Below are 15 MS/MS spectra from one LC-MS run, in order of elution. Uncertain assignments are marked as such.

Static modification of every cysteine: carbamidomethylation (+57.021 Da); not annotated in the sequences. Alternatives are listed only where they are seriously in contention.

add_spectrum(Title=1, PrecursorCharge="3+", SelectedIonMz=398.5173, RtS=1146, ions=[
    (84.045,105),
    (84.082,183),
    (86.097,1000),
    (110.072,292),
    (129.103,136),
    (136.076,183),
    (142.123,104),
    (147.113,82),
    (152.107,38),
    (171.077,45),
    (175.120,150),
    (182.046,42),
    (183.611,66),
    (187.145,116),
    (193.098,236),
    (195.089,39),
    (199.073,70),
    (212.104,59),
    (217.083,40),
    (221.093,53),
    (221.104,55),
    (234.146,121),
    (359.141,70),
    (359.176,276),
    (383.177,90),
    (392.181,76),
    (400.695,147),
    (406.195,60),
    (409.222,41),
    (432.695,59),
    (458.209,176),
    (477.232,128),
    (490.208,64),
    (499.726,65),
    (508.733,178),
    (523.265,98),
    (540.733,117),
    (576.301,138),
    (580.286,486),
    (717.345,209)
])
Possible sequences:
#1 LTDM(+15.99)HGNAYR: 0.99
Mods: oxidation on M4 | Calculated mass: 1192.5295 Da | Share of listed intensity explained: 66%
Peak annotations:
- 86.10: imm L/I
- 110.07: imm H
- 136.08: imm Y
- 175.12: y1
- 187.15: a2
- 195.09: HG internal
- 199.07: TD-H2O internal
- 217.08: TD internal
- 359.18: y6++
- 400.70: y7-CH4SO++
- 409.22: y3
- 432.70: y7++
- 458.21: y8-CH4SO++
- 490.21: y8++
- 508.73: y9-CH4SO++
- 523.27: y4
- 540.73: y9++
- 580.29: y5
- 717.35: y6

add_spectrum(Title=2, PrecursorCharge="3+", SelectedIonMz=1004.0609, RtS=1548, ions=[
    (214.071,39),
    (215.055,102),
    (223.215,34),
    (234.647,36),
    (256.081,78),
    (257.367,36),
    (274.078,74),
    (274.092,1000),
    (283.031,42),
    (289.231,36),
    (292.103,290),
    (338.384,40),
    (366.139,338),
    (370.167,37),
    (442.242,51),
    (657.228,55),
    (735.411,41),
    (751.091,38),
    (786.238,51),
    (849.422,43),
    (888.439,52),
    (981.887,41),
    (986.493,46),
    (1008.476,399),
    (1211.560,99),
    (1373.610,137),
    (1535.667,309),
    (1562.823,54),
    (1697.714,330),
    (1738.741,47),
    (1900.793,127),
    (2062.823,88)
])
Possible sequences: no reliable match

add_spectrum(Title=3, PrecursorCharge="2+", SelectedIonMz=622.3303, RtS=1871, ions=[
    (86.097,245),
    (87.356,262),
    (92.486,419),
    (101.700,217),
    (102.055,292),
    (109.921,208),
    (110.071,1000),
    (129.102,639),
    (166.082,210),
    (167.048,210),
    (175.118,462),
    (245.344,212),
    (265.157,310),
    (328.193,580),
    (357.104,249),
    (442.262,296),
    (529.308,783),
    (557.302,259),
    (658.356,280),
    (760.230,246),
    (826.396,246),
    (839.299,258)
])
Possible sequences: no reliable match

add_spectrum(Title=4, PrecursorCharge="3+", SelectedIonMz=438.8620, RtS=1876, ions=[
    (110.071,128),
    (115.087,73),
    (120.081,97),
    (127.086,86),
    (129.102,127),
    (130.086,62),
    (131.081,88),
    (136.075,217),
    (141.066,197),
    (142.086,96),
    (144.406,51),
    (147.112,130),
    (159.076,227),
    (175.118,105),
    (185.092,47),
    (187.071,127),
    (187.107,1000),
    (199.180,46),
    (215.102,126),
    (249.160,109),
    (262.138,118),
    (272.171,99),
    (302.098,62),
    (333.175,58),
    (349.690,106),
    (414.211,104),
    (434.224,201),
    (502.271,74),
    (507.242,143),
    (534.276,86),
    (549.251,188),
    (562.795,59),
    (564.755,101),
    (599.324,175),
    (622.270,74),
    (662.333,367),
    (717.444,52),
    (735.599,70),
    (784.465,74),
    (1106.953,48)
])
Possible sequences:
#1 ADDADEFGYRR: 0.99
Mods: none | Calculated mass: 1313.5636 Da | Share of listed intensity explained: 27%
Peak annotations:
- 120.08: imm F
- 136.08: imm Y
- 159.08: a2
- 175.12: y1
- 187.07: b2
- 302.10: b3
- 349.69: y5++
- 414.21: y6++
- 507.24: y8++
- 534.28: y4-NH3
- 564.76: y9++
- 622.27: y10++

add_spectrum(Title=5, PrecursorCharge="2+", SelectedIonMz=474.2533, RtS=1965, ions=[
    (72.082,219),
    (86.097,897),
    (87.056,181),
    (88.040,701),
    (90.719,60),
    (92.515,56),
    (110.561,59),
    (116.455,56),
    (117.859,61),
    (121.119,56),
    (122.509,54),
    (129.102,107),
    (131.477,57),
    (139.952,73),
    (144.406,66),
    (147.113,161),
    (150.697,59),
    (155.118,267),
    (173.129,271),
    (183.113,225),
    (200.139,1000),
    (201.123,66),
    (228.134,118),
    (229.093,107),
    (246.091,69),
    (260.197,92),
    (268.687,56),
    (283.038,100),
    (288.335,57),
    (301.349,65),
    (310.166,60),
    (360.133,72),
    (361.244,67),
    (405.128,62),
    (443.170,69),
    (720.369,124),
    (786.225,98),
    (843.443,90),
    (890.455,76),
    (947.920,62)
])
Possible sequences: unassigned

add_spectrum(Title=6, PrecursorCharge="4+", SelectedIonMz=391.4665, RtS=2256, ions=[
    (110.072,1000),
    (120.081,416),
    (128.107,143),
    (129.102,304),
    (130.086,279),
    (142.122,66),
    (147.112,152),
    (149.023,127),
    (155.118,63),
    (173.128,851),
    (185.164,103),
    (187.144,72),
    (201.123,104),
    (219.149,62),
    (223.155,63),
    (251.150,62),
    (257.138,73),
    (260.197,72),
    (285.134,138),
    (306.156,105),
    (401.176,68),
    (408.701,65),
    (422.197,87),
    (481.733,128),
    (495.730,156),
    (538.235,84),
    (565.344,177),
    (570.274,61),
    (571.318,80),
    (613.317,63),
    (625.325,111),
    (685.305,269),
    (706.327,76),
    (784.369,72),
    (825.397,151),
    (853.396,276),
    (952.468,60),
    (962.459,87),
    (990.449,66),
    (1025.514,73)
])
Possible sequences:
#1 SETASVWQTISLLK: 0.70
Peak annotations:
- 129.10: y1-H2O
- 130.09: y1-NH3
- 147.11: y1
- 187.14: y3++
- 260.20: y2
- 962.46: a9
- 990.45: b9

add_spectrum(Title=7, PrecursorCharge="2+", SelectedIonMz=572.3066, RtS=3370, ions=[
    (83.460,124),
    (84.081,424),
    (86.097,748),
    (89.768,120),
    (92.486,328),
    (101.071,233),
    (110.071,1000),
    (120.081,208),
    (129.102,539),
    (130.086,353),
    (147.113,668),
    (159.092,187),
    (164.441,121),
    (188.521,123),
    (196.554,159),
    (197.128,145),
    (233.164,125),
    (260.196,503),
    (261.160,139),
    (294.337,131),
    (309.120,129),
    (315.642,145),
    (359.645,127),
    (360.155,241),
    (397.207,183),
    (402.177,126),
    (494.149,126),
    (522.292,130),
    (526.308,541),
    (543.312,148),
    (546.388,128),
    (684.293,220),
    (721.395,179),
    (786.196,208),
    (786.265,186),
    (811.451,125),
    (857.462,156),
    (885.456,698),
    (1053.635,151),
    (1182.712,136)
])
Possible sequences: unknown

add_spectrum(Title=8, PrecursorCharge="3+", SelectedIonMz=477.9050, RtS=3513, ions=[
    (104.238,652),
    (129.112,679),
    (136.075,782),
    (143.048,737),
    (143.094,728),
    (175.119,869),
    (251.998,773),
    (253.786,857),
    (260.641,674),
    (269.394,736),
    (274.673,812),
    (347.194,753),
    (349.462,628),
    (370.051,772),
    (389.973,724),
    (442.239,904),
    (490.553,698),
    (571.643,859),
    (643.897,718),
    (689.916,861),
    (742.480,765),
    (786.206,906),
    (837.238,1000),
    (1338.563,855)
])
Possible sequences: unidentified

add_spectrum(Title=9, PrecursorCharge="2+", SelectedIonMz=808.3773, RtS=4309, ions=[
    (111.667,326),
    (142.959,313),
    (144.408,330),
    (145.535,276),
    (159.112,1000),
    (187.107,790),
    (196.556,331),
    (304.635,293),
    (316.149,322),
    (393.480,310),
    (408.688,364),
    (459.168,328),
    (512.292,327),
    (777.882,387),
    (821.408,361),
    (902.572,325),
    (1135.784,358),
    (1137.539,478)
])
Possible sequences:
#1 SVEYSQTTMEEALK: 0.85
Mods: none | Calculated mass: 1614.7447 Da | Share of listed intensity explained: 41%
Peak annotations:
- 159.11: a2
- 187.11: b2
- 316.15: b3
- 821.41: y7
- 1137.54: y10

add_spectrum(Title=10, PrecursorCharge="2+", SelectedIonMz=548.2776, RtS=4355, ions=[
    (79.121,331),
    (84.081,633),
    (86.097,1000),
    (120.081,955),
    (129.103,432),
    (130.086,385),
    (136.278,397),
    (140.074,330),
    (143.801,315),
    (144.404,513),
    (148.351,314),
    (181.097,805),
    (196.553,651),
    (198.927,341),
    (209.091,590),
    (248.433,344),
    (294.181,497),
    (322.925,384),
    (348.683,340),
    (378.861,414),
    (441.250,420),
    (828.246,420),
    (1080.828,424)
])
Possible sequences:
#1 QPDNSLFFK: 0.90
Mods: none | Calculated mass: 1094.5397 Da | Share of listed intensity explained: 44%
Peak annotations:
- 84.08: imm K-NH3
- 86.10: imm L/I
- 120.08: imm F
- 129.10: y1-H2O
- 130.09: y1-NH3
- 209.09: b2-NH3
- 294.18: y2
- 441.25: y3

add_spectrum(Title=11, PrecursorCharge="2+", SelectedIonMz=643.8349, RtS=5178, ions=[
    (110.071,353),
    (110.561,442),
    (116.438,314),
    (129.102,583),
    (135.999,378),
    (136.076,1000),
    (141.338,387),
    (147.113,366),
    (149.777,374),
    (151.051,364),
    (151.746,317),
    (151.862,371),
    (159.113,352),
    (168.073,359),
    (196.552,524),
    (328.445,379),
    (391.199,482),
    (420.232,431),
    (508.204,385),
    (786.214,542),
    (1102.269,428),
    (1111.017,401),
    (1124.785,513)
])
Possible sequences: not identified

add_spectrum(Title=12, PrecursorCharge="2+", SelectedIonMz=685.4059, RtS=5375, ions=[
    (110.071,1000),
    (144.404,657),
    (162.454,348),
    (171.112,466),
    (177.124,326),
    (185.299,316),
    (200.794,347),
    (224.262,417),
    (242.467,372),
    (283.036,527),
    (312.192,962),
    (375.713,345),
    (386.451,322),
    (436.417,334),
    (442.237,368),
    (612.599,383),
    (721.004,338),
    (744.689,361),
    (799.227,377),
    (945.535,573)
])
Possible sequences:
#1 TPLLASVTAVAAQK: 0.40
Peak annotations:
- 171.11: a2
- 312.19: b3
- 945.54: y10

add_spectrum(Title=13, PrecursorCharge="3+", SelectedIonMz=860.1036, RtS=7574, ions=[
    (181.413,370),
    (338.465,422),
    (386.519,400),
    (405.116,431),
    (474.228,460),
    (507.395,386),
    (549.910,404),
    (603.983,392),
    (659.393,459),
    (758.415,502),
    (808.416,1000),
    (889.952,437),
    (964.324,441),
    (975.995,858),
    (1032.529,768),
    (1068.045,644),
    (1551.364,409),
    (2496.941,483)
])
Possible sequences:
#1 SENIALTAYSPFGSPERPPELFR: 0.90
Mods: none | Calculated mass: 2577.2864 Da | Share of listed intensity explained: 45%
Peak annotations:
- 758.42: y6
- 808.42: y14++
- 889.95: y15++
- 976.00: y17++
- 1032.53: y18++
- 1068.05: y19++

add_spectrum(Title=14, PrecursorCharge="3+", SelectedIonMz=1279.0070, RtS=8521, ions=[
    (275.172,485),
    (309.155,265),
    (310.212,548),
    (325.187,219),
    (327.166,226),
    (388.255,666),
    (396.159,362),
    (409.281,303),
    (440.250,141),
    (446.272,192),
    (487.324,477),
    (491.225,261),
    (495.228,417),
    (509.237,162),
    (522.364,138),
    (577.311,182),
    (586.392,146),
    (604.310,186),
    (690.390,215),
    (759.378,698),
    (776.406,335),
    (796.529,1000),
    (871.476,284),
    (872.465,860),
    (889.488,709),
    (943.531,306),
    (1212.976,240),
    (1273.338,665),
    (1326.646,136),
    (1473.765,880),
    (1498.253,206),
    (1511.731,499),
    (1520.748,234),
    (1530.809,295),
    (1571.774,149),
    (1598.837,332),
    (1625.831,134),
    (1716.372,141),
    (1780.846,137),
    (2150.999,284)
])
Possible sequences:
#1 QAPQTIHLPTGDTLDVFDAAERYQQSGVPLVVLAGK: 0.90
Mods: none | Calculated mass: 3833.9952 Da | Share of listed intensity explained: 76%
Peak annotations:
- 275.17: y3
- 309.16: PQT-H2O internal
- 310.21: VPL internal
- 327.17: PQT internal
- 388.26: y4
- 409.28: VPLV internal
- 440.25: PQTI internal
- 487.32: y5
- 509.24: b5-NH3
- 522.36: PLVVL internal
- 577.31: PQTIH internal
- 586.39: y6
- 690.39: PQTIHL internal
- 759.38: b7-NH3
- 776.41: b7
- 796.53: y8
- 871.48: b8-H2O
- 872.47: b8-NH3
- 889.49: b8
- 943.53: y18++
- 1273.34: precursor-NH3+++
- 1473.77: b14
- 1511.73: b28-NH3++
- 1571.77: b15-NH3
- 1598.84: y30++

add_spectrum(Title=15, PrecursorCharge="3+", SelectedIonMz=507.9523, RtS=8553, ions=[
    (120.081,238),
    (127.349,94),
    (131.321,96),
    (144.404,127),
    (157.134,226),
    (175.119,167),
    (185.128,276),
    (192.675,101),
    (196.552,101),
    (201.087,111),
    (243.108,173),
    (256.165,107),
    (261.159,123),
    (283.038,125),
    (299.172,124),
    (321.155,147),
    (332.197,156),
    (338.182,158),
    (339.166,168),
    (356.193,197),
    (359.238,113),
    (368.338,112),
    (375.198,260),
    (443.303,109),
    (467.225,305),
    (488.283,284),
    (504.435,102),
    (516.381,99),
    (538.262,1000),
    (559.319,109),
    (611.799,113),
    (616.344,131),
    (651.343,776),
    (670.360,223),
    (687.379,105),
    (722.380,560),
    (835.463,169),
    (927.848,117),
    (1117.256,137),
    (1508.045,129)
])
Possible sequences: no peptide assigned

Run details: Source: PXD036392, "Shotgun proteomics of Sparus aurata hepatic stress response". The sample under study is from Sparus aurata. Liver proteins extracted in urea/thiourea/CHAPS, cleaned up, SP3 digestion with Trypsin/LysC; 500 ng peptides on nanoLC (50 cm C18 EASY-Spray) coupled to Q Exactive, positive-mode DDA top-10 HCD, label-free. Sample details: material: liver; trial: hypoxia; time: 48 h. Peptides were produced with trypsin as the protease. What were the spectra measured on? Q Exactive.